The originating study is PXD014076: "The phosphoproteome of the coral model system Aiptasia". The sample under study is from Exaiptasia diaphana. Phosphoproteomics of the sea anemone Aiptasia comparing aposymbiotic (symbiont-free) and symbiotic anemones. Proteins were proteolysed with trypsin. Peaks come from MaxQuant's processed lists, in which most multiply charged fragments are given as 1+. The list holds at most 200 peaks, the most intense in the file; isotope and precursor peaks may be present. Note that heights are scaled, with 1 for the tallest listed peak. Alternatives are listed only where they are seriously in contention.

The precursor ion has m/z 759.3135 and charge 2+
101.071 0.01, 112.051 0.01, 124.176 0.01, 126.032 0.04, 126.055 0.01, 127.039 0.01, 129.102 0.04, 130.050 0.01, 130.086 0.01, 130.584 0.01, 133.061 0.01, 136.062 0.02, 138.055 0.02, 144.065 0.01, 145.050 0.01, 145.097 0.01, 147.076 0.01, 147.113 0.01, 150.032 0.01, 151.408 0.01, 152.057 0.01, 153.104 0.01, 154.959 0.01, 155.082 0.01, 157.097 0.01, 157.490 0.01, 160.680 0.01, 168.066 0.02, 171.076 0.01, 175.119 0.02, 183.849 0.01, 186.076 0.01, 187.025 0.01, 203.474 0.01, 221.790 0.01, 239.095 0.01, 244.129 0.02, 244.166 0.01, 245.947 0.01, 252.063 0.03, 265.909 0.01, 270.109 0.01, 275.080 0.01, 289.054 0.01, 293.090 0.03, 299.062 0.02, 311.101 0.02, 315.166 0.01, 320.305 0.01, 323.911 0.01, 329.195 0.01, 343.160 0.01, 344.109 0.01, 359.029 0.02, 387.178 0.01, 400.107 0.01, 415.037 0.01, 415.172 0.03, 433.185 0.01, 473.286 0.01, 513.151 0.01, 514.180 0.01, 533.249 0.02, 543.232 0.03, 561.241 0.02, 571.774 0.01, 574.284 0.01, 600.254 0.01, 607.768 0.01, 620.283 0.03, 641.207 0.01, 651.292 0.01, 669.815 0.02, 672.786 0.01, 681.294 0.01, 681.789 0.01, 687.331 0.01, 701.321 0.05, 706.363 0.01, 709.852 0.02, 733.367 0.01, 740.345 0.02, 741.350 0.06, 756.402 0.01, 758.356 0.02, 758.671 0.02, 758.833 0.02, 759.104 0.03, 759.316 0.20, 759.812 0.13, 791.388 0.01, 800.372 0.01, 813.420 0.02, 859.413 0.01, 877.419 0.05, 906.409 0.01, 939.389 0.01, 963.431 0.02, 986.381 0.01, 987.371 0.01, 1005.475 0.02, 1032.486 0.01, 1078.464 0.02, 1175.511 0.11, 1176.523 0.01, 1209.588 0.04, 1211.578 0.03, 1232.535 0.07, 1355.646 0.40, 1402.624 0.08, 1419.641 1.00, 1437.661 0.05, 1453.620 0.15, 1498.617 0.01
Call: [-17.0265]-QPS[+79.9663]HQGSISGM[+15.9949]GPR
How sure: 0.85
Formula: C58H93N20O24PS
Calculated mass: 1516.6130 Da
Explained intensity: 18%
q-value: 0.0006
Source protein: G-protein coupled receptors family 1 profile domain-containing protein (A0A913X7H3)
Species: Exaiptasia diaphana
Observed mass: 1516.612 Da
Residues whose order the peaks leave open: Q1-S3, G6-S7, G10-M11, G12-P13
Identified fragments:
y1: 175.119
y3: 329.195
y5: 533.249
y6: 620.283
y7: 733.367
y9: 877.419
y10: 1005.475
y11^2: 571.774
b4: 513.151
b5: 641.207
y8-64: 756.402
y9-64: 813.420
y9-18: 859.413
b4-98: 415.172
b5-98: 543.232
b6-98: 600.254
b8-98: 800.372
precursor^2: 759.316
immonium Q: 101.071
precursor^2+i: 759.812